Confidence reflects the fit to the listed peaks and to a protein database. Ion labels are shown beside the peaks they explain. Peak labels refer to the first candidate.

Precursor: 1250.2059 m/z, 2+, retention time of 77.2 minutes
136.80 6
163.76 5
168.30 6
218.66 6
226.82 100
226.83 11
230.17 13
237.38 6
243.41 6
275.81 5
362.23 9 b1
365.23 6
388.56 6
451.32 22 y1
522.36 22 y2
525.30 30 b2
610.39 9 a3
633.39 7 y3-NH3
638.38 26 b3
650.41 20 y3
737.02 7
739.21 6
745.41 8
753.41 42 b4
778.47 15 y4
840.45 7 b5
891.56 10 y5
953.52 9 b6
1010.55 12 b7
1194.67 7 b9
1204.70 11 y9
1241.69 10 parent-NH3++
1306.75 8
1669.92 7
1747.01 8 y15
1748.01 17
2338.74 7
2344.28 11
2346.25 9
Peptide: [TMTpro]-GYIN[Deamidated]SLGALTGGQALQQAK[TMTpro], probability 99%
Chemical formula: C98[13C]14H185N25[15N]4O34
Calculated monoisotopic mass: 2498.3990 Da
Intensity explained: 52%
Cleavages seen: 14 of 18
Order not shown by the fragments: A8-L9, G11-A14

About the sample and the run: Digestion of the proteins employed trypsin. Spectra were acquired on Orbitrap Fusion Lumos.